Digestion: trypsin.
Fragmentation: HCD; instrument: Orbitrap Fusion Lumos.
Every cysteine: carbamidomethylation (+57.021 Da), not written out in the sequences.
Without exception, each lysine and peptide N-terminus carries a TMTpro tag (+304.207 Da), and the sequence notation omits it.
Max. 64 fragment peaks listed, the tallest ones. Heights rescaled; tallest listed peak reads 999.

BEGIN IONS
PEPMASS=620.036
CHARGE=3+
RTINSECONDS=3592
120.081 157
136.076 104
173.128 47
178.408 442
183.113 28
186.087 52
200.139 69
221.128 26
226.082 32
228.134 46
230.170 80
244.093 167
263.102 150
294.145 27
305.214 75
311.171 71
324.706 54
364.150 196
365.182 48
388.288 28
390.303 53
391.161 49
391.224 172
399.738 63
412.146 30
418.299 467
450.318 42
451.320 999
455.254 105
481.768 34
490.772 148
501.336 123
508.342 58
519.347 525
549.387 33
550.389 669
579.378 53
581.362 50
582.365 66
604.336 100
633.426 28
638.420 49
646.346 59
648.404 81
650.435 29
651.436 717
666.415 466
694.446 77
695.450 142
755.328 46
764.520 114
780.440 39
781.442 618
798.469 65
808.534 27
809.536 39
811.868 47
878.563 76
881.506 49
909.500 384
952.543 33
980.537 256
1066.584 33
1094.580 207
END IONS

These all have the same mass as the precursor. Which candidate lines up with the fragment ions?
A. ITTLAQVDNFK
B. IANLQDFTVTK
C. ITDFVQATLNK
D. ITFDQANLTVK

Chosen: D (ITFDQANLTVK).

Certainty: 0.99
What each peak is: immonium F at 120.081; int. AN at 186.087; int. NL-CO at 200.139; int. NL at 228.134; int. DQ at 244.093; int. FD at 263.102; cleaved tag at 305.214; int. TFD at 364.150; a1 at 390.303; int. FDQ at 391.161; b1 at 418.299; y1 at 451.320; b2-H2O at 501.336; b2 at 519.347; y2 at 550.389; y3-H2O at 633.426; a3 at 638.420; b3-H2O at 648.404; y3 at 651.436; b3 at 666.415; y4 at 764.520; b4 at 781.442; y5 at 878.563; a5 at 881.506; b5 at 909.500; a6 at 952.543; b6 at 980.537; a7 at 1066.584; b7 at 1094.580